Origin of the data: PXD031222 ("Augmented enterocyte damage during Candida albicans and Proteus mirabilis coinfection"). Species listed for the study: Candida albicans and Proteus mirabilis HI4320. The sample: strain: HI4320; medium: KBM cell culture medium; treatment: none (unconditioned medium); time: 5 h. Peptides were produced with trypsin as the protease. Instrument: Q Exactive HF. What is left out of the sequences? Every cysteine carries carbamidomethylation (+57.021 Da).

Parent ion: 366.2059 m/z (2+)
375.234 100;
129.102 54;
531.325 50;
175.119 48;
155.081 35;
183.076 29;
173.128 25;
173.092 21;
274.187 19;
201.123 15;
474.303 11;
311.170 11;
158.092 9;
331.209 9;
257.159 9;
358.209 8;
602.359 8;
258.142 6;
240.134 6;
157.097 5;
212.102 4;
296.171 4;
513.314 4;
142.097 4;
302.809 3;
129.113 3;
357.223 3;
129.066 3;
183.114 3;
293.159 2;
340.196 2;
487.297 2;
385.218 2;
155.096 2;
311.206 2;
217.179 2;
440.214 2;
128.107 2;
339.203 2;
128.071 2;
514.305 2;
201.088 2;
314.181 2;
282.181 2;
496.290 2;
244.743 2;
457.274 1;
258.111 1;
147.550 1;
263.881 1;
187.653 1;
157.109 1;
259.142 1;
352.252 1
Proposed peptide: EAGVTVR
Reliability: 0.99
Elemental formula: C30H54N10O11
Precursor error: -0.1 ppm
Share of listed intensity explained: 81%
Backbone bonds with an ion: 6 of 6
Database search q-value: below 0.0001
Measured neutral mass: 730.397 Da
Order taken from the database: none
Peaks accounted for:
375.234 → y3+
129.102 → internal GV-CO
531.325 → y5+
175.119 → y1+
183.076 → b2-H2O+
173.128 → internal VT-CO
173.092 → a2+
274.187 → y2+
201.123 → internal VT
474.303 → y4+
158.092 → y1-NH3+
257.159 → y2-NH3+
358.209 → y3-NH3+
602.359 → y6+
258.142 → internal GVT
240.134 → internal GVT-H2O
157.097 → internal GV
513.314 → y5-H2O+
129.113 → R immonium
357.223 → y3-H2O+
129.066 → internal AG
183.114 → internal VT-H2O
440.214 → b5-H2O+
201.088 → b2+
457.274 → y4-NH3+
258.111 → b3+
157.109 → y1-H2O+